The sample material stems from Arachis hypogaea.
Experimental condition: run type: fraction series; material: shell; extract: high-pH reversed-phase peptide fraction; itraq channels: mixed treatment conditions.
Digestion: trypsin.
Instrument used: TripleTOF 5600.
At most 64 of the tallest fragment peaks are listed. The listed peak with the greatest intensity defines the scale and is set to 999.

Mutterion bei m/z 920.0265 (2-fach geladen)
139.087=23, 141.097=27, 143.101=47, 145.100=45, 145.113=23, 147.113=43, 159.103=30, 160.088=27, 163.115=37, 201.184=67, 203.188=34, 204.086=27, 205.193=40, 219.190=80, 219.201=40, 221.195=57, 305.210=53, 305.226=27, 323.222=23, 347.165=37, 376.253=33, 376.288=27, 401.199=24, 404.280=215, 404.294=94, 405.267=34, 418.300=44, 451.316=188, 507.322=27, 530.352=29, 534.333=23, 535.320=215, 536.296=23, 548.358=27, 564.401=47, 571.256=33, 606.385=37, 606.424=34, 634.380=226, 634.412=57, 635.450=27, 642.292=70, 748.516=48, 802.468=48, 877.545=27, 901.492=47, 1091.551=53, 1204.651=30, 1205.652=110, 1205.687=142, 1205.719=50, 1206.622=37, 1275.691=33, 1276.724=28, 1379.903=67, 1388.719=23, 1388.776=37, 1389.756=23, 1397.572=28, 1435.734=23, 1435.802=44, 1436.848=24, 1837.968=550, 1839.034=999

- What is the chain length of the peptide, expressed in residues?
  It contains 11 residues.

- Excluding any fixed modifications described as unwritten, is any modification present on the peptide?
  Yes, report an iTRAQ 8-plex tag on the N-terminus, carbamidomethylation on C6 and an iTRAQ 8-plex tag on K11.

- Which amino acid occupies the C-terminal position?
  Residue: lysine (K).

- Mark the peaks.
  {"451.316": "y(1)+", "564.401": "y(2)+", "635.450": "y(3)+", "748.516": "y(4)+", "1205.687": "y(8)+", "1435.802": "y(10)+", "404.280": "b(1)+", "535.320": "b(2)+", "634.380": "b(3)+", "802.468": "b(5)+", "1091.551": "b(7)+", "1204.651": "b(8)+", "1275.691": "b(9)+", "1388.776": "b(10)+", "376.288": "a(1)+", "507.322": "a(2)+", "606.385": "a(3)+", "571.256": "PAC[Carbamidomethyl]EL internal", "642.292": "PAC[Carbamidomethyl]ELA internal", "305.210": "cleaved tag"}

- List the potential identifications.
  [iTRAQ8plex]-VMVPAC[Carbamidomethyl]ELAIK[iTRAQ8plex]
Certainty: near certain, 99%
Lower-ranked matches: nothing close

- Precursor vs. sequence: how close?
  Theory gives m/z 920.0382; the error is then -12.8 ppm.

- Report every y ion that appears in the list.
  y1, y2, y3, y4, y8 and y10.

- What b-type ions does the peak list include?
  b1, b2, b3, b5, b7, b8, b9 and b10.